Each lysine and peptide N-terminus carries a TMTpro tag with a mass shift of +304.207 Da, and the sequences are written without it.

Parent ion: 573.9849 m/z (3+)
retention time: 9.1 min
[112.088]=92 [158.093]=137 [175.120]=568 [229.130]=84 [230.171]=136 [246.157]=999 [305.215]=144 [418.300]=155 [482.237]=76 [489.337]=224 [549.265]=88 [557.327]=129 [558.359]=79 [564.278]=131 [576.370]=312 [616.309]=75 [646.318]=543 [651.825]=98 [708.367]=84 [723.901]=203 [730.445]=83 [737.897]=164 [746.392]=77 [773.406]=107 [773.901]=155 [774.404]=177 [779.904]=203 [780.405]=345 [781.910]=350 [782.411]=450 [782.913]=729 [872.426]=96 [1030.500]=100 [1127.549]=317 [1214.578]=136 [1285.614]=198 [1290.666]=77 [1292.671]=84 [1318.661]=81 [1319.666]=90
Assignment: LASPGTSRPSSEAR
Conf.: very high, 99%
Mods: only the fixed ones
Formula: C65[13C]7H123N21[15N]2O25
Precursor mass error: +5.4 ppm
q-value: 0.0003
From protein: Thioredoxin reductase 3 (Txnrd3, Q99MD6)
Residues: 48-61
Organism: Mus musculus
Peak identities: 112.088 is imm. R-NH3, 158.093 is y1-NH3+, 175.120 is y1+, 229.130 is y2-NH3+, 246.157 is y2+, 305.215 is tag ion, 418.300 is b1+, 489.337 is b2+, 549.265 is y5+, 558.359 is b3-H2O+, 564.278 is y11-NH3++, 576.370 is b3+, 616.309 is y12++, 646.318 is y6+, 651.825 is y13++, 730.445 is b5+, 737.897 is b12++, 872.426 is y8-NH3+, 1030.500 is y10-NH3+, 1127.549 is y11-NH3+, 1214.578 is y12-NH3+, 1285.614 is y13-NH3+

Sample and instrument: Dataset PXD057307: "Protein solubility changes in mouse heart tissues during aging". Species sampled: Mus musculus. Sample conditions: material: heart tissue; fraction: 31. Protease: trypsin. Data were collected with HCD fragmentation on Q Exactive HF.